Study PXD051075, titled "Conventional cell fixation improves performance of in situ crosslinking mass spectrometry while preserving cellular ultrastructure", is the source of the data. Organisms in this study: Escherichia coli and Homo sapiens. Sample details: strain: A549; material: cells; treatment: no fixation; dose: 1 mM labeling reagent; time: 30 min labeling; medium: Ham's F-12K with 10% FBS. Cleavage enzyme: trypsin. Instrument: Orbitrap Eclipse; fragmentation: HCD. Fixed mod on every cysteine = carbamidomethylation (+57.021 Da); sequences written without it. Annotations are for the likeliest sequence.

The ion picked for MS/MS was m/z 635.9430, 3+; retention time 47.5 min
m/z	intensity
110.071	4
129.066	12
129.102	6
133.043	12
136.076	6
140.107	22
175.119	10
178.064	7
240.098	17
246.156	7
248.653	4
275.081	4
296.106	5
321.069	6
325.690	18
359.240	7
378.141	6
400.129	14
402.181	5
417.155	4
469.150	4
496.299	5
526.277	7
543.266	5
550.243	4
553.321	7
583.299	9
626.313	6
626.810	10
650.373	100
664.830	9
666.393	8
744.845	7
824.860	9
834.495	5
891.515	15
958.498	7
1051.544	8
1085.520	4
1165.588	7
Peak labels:
175.12 → y_1 +R
246.16 → y_2 +A
359.24 → y_3 +L
496.30 → y_4 +H
248.65 → y_4++
553.32 → y_5 +G
650.37 → y_6 +P
325.69 → y_6++
834.50 → y_7 +K(+56.03)
891.52 → y_8 +G
1051.54 → y_9 +C
526.28 → y_9++
1165.59 → y_10 +N
583.30 → y_10++
664.83 → y_11++ +Y
744.85 → y_12++ +C
824.86 → y_13++ +C
550.24 → y_13+++
240.10 → b_2-H2O
400.13 → b_3-H2O
275.08 → internal NC
321.07 → internal CC
402.18 → internal CGK(+56.03)
110.07 → H immonium
133.04 → C(cam) immonium
136.08 → Y immonium
Candidate sequences:
  EQCCYNCGK(+56.03)PGHLAR	0.90
Modified residues: propionylation on K9 | Chemical formula: C77H120N26O25S3 | Calculated mass: 1904.8080 Da | Precursor mass error: -0.4 ppm | Cleavages seen: 13 of 14 | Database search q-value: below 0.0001 | Measured neutral mass: 1904.807 Da